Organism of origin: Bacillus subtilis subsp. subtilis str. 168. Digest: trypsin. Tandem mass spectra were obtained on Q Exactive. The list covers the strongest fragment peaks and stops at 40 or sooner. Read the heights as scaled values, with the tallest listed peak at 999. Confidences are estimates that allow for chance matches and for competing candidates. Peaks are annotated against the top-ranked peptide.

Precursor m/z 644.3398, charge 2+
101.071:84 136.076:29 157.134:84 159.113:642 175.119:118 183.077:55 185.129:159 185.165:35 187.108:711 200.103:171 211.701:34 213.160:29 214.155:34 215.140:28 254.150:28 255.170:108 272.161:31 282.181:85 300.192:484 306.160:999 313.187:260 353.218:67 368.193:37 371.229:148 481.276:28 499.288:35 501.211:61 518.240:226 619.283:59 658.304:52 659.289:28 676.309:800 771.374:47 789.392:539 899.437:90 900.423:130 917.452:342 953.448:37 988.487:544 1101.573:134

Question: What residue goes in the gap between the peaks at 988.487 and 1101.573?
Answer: That is a gap of 113.086, so it matches leucine or isoleucine (L/I) (residue mass 113.084).

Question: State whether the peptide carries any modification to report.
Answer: No, none to report.

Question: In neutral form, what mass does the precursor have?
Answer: M = (m/z − 1.00728) × 2 = 1286.665 Da.

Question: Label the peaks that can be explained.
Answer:
y1 +R: 175.12
y2 +M: 306.16
y4 +PD: 518.24
y5 +T: 619.28
y6 +G: 676.31
y7 +L: 789.39
y8 +Q: 917.45
y9 +A: 988.49
y10 +I: 1101.57
b2 +SV: 187.11
b3 +I: 300.19
b4 +A: 371.23
b5 +Q: 499.29
y4-NH3: 501.21
y6-H2O: 658.30
y8-H2O: 899.44
y8-NH3: 900.42
b3-H2O: 282.18
b4-H2O: 353.22
b5-H2O: 481.28
a2: 159.11
internal IA-CO: 157.13
internal IA: 185.13
internal VI-CO: 185.17
internal AQ: 200.10
internal VI: 213.16
internal LGT-H2O: 254.15
internal LGT: 272.16
internal IAQ: 313.19
imm. Q: 101.07

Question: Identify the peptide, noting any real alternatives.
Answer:
- SVIAQLGTPDMR 0.99